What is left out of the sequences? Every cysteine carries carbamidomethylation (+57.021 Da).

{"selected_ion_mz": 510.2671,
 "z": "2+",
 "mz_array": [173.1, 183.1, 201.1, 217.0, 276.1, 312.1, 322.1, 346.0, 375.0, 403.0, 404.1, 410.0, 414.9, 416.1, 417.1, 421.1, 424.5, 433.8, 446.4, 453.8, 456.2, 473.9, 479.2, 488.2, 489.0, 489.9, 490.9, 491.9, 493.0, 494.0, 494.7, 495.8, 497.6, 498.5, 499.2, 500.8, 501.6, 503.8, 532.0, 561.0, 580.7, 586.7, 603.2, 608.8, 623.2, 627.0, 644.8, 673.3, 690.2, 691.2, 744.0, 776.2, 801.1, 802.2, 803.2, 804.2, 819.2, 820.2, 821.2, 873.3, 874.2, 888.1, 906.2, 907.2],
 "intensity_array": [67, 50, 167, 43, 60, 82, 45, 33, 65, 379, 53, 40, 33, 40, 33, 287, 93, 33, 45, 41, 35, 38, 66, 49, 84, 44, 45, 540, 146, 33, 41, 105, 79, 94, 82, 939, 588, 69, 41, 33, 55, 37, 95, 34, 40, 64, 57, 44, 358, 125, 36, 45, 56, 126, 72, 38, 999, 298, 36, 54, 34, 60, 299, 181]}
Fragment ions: 276.1 is y2, 375.0 is y3, 488.2 is y4, 603.2 is y5, 690.2 is y6, 819.2 is y7, 906.2 is y8, 201.1 is b2, 532.0 is b5, 873.3 is b8, 802.2 is y7-NH3, 183.1 is b2-H2O, 312.1 is b3-H2O, 173.1 is a2, 500.8 is p-H2O++, 691.2 is y6 iso1, 803.2 is y7-NH3 iso1, 820.2 is y7 iso1, 874.2 is b8 iso1, 907.2 is y8 iso1
Possible identities:
1) LSESDLVEK | 99%
Modifications: none
Formula: C43H74N10O18
Error: +1.4 ppm
Explained intensity: 51%
Bond coverage: 8 of 8
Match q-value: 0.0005
Precursor neutral mass: 1018.520 Da

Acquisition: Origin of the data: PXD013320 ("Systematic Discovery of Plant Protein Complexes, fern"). The sample was prepared from Ceratopteris richardii. Experimental condition: run type: fraction series; material: frond extract; extract: native extract, size exclusion chromatography. The enzyme used for digestion was trypsin. The experiment used Orbitrap Fusion as its mass spectrometer. Fragments were measured at unit resolution, so match them within 0.5 m/z.